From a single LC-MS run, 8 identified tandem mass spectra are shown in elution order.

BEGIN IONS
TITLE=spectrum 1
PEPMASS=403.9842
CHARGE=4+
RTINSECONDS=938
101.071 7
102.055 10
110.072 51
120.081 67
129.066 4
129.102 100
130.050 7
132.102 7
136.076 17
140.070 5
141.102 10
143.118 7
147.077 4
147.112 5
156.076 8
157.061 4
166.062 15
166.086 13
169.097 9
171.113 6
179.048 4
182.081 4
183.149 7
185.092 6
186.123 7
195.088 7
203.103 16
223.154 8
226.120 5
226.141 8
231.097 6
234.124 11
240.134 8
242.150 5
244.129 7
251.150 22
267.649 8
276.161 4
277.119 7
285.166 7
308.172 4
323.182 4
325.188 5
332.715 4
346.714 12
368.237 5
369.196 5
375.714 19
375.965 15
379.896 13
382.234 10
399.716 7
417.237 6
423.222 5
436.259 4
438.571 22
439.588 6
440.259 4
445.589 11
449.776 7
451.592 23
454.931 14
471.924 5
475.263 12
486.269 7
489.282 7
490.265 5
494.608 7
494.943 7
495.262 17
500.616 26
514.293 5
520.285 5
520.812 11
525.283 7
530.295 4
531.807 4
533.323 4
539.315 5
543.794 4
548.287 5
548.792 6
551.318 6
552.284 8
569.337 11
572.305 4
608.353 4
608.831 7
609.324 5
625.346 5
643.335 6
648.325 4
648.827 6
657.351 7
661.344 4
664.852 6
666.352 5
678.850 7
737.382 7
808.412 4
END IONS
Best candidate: IHGKKAGLAADKKEF, probability 99%
Annotated peaks: {"102.06": "imm. E", "110.07": "imm. H", "120.08": "imm. F", "166.09": "y1", "223.15": "a2", "242.15": "int. AGL", "251.15": "b2", "267.65": "y4-NH3^2", "276.16": "y4^2", "277.12": "y2-H2O", "308.17": "b3", "323.18": "int. HGK", "346.71": "b7^2", "369.20": "y6^2", "375.71": "y14^4", "375.97": "y14^4 13C", "423.22": "y3", "436.26": "b4", "454.93": "y13^3", "500.62": "y14^3", "525.28": "y10^2", "531.81": "b11^2", "551.32": "y4", "648.33": "y5-H2O", "666.35": "y5", "737.38": "y6", "808.41": "y7"}

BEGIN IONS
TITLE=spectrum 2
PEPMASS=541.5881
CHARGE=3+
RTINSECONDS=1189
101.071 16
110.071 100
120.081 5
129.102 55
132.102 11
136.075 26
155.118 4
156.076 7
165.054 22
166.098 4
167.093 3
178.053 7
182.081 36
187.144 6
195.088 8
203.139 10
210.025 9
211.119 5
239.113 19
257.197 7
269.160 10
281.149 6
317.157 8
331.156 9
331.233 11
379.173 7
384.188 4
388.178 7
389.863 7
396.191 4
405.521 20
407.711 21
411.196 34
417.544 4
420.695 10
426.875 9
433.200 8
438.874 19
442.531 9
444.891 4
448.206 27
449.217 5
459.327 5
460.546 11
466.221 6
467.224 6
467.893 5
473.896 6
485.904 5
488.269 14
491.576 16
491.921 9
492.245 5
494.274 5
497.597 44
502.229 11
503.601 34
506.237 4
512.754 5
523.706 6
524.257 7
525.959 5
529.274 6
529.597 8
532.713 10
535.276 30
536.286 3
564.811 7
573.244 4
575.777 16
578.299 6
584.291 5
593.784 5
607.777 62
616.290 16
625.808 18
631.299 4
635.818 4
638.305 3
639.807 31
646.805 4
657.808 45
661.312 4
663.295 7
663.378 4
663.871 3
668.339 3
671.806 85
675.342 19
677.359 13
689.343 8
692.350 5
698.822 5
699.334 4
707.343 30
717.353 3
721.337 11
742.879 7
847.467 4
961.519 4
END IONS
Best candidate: RENM(ox)HRYPNQVY, probability 90%
Annotated peaks: {"101.07": "imm. Q", "110.07": "imm. H", "136.08": "imm. Y", "182.08": "y1", "281.15": "y2", "420.70": "b6^2", "502.23": "b7^2", "607.78": "b9^2", "663.30": "b10-NH3^2", "671.81": "b10^2", "721.34": "b11^2"}

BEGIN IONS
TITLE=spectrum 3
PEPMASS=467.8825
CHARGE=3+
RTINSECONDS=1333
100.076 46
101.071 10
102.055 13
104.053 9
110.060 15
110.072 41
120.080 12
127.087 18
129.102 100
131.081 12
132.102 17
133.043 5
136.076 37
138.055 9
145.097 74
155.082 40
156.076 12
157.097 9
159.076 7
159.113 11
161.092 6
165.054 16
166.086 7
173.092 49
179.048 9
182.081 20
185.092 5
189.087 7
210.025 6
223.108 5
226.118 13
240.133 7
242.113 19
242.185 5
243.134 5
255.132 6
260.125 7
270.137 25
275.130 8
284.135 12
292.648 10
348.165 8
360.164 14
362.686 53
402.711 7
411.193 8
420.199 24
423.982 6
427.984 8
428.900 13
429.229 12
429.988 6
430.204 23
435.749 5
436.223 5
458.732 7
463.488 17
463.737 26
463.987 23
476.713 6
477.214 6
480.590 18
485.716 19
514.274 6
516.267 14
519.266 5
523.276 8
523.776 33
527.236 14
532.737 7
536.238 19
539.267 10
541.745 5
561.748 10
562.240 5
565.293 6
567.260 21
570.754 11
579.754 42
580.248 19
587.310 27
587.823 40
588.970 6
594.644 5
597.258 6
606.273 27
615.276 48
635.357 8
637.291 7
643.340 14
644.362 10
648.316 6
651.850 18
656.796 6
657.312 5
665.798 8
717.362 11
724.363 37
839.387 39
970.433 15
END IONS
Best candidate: ATASTMDHARHGF, probability 99%
Annotated peaks: {"104.05": "imm. M", "110.07": "imm. H", "120.08": "imm. F", "131.08": "int. AS-CO", "145.10": "a2", "155.08": "b2-H2O", "159.08": "int. AS", "161.09": "int. ST-CO", "166.09": "y1", "173.09": "b2", "189.09": "int. ST", "223.11": "y2", "226.12": "b3-H2O", "242.11": "int. TAS-H2O", "260.13": "int. TAS", "360.16": "y3", "362.69": "y6^2", "411.19": "y7-H2O^2", "420.20": "y7^2", "476.71": "y8-H2O^2", "477.21": "y8-H2O^2 13C", "485.72": "y8^2", "516.27": "y4", "527.24": "y9-H2O^2", "536.24": "y9^2", "570.75": "y10-H2O^2", "579.75": "y10^2", "587.31": "y5", "606.27": "y11-H2O^2", "615.28": "y11^2", "656.80": "y12-H2O^2", "665.80": "y12^2", "724.36": "y6", "839.39": "y7", "970.43": "y8"}

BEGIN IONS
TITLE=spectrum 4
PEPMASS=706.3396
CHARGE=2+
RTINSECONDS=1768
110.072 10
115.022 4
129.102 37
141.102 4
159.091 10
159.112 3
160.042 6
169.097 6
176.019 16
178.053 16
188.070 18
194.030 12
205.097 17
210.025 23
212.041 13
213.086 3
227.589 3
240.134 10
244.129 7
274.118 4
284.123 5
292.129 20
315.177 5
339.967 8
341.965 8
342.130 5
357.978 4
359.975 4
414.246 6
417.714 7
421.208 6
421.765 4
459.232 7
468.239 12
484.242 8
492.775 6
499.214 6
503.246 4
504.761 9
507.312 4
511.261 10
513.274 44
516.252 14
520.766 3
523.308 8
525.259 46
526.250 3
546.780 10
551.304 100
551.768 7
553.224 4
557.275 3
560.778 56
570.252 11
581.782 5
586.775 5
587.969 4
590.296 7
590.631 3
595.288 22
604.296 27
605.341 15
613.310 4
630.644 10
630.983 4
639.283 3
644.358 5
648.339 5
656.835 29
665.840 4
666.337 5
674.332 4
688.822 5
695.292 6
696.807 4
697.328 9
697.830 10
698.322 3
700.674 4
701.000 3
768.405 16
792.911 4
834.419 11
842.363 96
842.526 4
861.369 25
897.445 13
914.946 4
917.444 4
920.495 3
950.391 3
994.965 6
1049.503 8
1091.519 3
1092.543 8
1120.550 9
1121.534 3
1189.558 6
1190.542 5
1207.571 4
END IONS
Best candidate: SARVHPGETNASW, probability 99%
Annotated peaks: {"110.07": "imm. H", "159.09": "imm. W", "205.10": "y1", "274.12": "y2-H2O", "284.12": "int. PGE", "292.13": "y2", "315.18": "b3", "414.25": "b4", "417.71": "b8^2", "459.23": "b9-H2O^2", "468.24": "b9^2", "499.21": "int. PGETN", "516.25": "b10-H2O^2", "523.31": "a5", "525.26": "b10^2", "551.30": "b5", "551.77": "b11-H2O^2", "560.78": "b11^2", "570.25": "int. PGETNA", "595.29": "b12-H2O^2", "604.30": "b12^2", "697.33": "p-H2O^2", "697.83": "p-NH3^2", "834.42": "b8", "861.37": "y8", "1049.50": "b10", "1120.55": "b11", "1189.56": "b12-H2O", "1190.54": "b12-NH3", "1207.57": "b12"}

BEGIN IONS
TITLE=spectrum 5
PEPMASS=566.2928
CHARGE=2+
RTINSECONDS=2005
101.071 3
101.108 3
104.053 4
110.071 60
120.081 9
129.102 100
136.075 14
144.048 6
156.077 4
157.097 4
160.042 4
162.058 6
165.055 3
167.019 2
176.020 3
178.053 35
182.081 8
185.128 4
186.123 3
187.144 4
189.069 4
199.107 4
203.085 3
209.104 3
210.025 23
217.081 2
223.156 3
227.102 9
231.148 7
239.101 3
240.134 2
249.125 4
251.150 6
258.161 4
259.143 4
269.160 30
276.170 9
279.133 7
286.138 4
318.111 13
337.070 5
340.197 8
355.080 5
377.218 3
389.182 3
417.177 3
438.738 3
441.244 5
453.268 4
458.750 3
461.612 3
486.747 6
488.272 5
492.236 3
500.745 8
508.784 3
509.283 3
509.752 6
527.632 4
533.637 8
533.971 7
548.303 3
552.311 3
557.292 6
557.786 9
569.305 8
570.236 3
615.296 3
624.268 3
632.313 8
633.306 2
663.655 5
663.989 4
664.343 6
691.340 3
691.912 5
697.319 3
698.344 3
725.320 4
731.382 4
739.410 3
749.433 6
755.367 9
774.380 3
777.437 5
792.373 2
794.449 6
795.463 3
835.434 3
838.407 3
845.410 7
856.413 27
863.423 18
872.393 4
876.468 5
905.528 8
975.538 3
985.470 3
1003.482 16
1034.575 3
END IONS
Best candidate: KFTGEGATAHL, probability 99%
Annotated peaks: {"101.11": "a1", "110.07": "imm. H", "120.08": "imm. F", "251.15": "y2-H2O", "258.16": "b2-H2O", "259.14": "b2-NH3", "269.16": "y2", "276.17": "b2", "340.20": "y3", "377.22": "b3", "441.24": "y4", "492.24": "b10-NH3^2", "500.75": "b10^2", "557.29": "p-H2O^2", "569.31": "y6", "691.34": "b7", "698.34": "y7", "755.37": "y8", "774.38": "b8-H2O", "835.43": "a9", "838.41": "y9-H2O", "845.41": "b9-H2O", "856.41": "y9", "863.42": "b9", "985.47": "y10-H2O", "1003.48": "y10"}

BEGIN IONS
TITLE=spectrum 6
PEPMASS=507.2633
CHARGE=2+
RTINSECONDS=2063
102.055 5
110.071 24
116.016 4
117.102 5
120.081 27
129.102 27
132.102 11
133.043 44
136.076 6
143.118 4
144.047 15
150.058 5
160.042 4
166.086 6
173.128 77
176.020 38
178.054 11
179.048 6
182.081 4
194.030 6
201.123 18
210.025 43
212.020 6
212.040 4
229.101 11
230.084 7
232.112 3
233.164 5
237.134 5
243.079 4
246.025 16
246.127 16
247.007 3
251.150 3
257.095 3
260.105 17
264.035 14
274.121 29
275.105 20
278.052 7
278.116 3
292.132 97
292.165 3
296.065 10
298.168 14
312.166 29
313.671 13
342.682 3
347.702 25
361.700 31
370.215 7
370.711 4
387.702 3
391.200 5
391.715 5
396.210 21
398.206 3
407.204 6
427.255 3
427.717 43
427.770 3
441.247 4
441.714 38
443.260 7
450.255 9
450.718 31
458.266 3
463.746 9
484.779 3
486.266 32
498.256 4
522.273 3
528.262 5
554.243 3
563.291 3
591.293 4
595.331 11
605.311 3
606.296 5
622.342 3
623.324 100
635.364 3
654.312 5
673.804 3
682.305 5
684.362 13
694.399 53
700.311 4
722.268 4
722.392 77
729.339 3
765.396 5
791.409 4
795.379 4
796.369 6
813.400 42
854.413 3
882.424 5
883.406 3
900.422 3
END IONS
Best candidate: SLERHVC(cam)L, probability 99%
Annotated peaks: {"102.06": "imm. E", "110.07": "imm. H", "132.10": "y1", "133.04": "imm. C(cam)", "173.13": "a2", "201.12": "b2", "232.11": "int. VC(cam)-CO", "237.13": "int. HV", "260.11": "int. VC(cam)", "274.12": "y2-H2O", "292.13": "y2", "312.17": "b5^2", "342.68": "y5^2", "361.70": "b6^2", "391.20": "y3", "407.20": "y6^2", "441.71": "b7^2", "463.75": "y7^2", "486.27": "b4", "498.26": "p-H2O^2", "528.26": "y4", "595.33": "a5", "605.31": "b5-H2O", "606.30": "b5-NH3", "623.32": "b5", "684.36": "y5", "694.40": "a6", "722.39": "b6", "796.37": "y6-NH3", "813.40": "y6", "882.42": "b7"}

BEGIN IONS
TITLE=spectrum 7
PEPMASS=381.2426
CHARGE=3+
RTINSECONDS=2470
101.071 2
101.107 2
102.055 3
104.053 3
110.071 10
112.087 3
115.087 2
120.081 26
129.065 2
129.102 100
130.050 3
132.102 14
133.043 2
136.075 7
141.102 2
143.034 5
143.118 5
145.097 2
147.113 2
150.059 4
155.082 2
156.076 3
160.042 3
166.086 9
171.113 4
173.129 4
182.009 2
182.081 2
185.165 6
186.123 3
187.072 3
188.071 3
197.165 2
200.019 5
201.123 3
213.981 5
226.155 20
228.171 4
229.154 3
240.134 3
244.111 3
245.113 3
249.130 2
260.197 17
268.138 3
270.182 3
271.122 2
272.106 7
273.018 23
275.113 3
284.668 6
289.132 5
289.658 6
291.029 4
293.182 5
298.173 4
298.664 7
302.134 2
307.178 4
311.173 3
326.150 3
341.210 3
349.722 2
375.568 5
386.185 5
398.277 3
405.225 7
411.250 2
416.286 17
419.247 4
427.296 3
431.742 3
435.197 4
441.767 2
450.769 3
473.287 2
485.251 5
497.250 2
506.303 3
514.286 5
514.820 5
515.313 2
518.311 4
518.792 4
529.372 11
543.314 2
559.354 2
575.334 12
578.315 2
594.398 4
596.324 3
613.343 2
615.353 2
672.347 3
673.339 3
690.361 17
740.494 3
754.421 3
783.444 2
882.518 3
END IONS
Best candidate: KC(cam)PKVIGVKL, probability 99%
Annotated peaks: {"101.11": "a1", "132.10": "y1", "133.04": "imm. C(cam)", "249.13": "b4-NH3^2", "260.20": "y2", "270.18": "int. VIG", "271.12": "b2-H2O", "272.11": "b2-NH3", "289.13": "b2", "298.17": "b5-H2O^2", "298.66": "b5-NH3^2", "307.18": "b5^2", "375.57": "p-NH3^3", "386.19": "b3", "398.28": "y4-H2O", "416.29": "y4", "427.30": "y8^2", "441.77": "b8^2", "485.25": "int. C(cam)PKV", "497.25": "b4-NH3", "514.29": "b4", "529.37": "y5", "594.40": "int. PKVIGV", "596.32": "b5-NH3", "613.34": "b5", "783.44": "b7", "882.52": "b8"}

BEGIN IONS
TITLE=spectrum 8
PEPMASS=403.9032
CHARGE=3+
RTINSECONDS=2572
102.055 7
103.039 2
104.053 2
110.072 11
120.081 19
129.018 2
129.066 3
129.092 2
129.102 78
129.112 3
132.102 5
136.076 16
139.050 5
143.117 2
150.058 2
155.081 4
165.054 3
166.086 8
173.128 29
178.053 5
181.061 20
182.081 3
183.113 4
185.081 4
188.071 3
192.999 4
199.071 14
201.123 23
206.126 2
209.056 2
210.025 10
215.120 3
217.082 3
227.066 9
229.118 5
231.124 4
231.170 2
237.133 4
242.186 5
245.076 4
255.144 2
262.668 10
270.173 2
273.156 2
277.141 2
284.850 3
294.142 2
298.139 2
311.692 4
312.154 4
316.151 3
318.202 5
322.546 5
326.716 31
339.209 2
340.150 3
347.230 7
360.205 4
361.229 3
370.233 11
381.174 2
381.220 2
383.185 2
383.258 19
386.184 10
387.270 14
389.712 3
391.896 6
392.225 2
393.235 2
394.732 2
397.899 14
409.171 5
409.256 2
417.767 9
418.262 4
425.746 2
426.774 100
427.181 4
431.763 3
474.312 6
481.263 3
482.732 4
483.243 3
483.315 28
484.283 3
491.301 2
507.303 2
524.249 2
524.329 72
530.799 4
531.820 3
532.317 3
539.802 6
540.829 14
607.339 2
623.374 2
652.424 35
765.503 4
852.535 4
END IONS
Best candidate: EDLSLKHRVL, probability 99%
Annotated peaks: {"102.06": "a1", "110.07": "imm. H", "129.11": "imm. R", "132.10": "y1", "173.13": "int. LS-CO", "183.11": "int. LS-H2O", "201.12": "int. LS", "217.08": "a2", "227.07": "b2-H2O", "229.12": "int. DL", "231.17": "y2", "242.19": "int. LK", "245.08": "b2", "262.67": "y4^2", "284.85": "y7^3", "298.14": "int. DLS-H2O", "316.15": "int. DLS", "318.20": "y5-NH3^2", "322.55": "y8^3", "326.72": "y5^2", "340.15": "b3-H2O", "383.26": "y6^2", "387.27": "y3", "393.24": "int. HRV", "397.90": "p-H2O^3", "417.77": "y7-H2O^2", "418.26": "y7-NH3^2", "426.77": "y7^2", "427.18": "b4-H2O", "474.31": "y8-H2O^2", "481.26": "b8-H2O^2", "483.32": "y8^2", "507.30": "y4-NH3", "524.33": "y4", "530.80": "b9-H2O^2", "531.82": "y9-H2O^2", "532.32": "y9-NH3^2", "539.80": "b9^2", "540.83": "y9^2", "652.42": "y5", "765.50": "y6", "852.54": "y7"}

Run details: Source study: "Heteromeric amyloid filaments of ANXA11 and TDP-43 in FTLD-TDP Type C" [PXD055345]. The sample analysed here came from Homo sapiens. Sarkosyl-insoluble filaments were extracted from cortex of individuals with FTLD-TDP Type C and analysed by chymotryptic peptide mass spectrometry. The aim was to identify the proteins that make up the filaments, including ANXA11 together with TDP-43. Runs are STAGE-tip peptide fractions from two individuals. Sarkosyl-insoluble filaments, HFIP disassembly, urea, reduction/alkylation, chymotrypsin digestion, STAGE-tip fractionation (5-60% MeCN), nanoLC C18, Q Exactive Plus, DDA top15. Sample conditions: material: prefrontal cortex, sarkosyl-insoluble filament extract; clinical group: FTLD-TDP type C; extract: sarkosyl-insoluble, chymotrypsin digest; fraction: 2. Proteins were subjected to digestion with chymotrypsin. Spectra were recorded on Q Exactive Plus using HCD fragmentation.